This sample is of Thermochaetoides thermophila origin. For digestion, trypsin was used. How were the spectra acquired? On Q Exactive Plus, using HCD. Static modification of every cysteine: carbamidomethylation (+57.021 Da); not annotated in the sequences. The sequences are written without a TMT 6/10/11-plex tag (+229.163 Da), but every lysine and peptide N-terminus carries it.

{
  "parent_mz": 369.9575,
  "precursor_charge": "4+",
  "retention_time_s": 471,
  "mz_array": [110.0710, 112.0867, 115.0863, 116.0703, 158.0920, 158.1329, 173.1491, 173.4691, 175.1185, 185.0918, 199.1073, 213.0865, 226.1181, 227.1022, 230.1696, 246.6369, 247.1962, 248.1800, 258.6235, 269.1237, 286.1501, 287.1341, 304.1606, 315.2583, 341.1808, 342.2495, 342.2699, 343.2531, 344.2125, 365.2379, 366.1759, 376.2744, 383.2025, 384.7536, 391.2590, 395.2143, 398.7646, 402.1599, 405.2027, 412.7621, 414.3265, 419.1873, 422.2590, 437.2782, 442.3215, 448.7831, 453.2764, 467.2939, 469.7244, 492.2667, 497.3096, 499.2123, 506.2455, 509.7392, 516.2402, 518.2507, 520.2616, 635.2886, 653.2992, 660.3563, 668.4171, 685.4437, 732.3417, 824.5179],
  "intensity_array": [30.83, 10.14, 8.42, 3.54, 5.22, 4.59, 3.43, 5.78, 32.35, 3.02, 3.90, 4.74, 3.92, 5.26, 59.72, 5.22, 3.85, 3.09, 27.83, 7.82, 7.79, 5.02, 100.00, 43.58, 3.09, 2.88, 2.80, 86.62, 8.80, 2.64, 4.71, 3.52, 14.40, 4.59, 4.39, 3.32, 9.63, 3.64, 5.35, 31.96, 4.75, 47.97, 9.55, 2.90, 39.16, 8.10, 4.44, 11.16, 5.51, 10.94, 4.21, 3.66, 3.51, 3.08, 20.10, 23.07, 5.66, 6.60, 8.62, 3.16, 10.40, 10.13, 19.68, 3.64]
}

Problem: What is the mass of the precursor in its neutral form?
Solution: Take the m/z, subtract 1.00728, multiply what remains by 4, and you get 1475.801 Da.

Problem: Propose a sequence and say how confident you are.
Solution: IVPERHPDER
Confidence: almost certain, 99%

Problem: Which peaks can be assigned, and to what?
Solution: 110.0710 (H immonium); 112.0867 (R-NH3 immonium); 158.0920 (y1-NH3); 175.1185 (y1); 185.0918 (internal PD-CO); 199.1073 (internal PE-CO); 213.0865 (internal PD); 227.1022 (internal PE); 230.1696 (whole tag); 258.6235 (y4++); 286.1501 (y2-H2O); 287.1341 (y2-NH3); 304.1606 (y2); 315.2583 (a1); 343.2531 (b1); 383.2025 (internal PER); 402.1599 (y3-NH3); 405.2027 (y6++); 412.7621 (b5++); 414.3265 (a2); 419.1873 (y3); 442.3215 (b2); 469.7244 (y7++); 499.2123 (y4-NH3); 506.2455 (internal RHPD); 509.7392 (y8-NH3++); 516.2402 (y4); 518.2507 (y8++); 520.2616 (internal PERH); 635.2886 (y5-H2O); 653.2992 (y5); 668.4171 (b4); 732.3417 (internal PERHPD); 824.5179 (b5)

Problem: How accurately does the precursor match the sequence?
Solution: The mass error is -2.6 ppm, as the calculated m/z is 369.9585.

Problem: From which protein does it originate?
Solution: RHO1 GDP-GTP exchange protein 1-like protein (CTHT_0008080, G0RZY6, Chaetomium thermophilum), residues 259 to 268.

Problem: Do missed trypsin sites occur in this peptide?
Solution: 1 (after R5).

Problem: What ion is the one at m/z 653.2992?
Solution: m/z 653.2992 is y5: the last 5 residues (HPDER), charge 1+.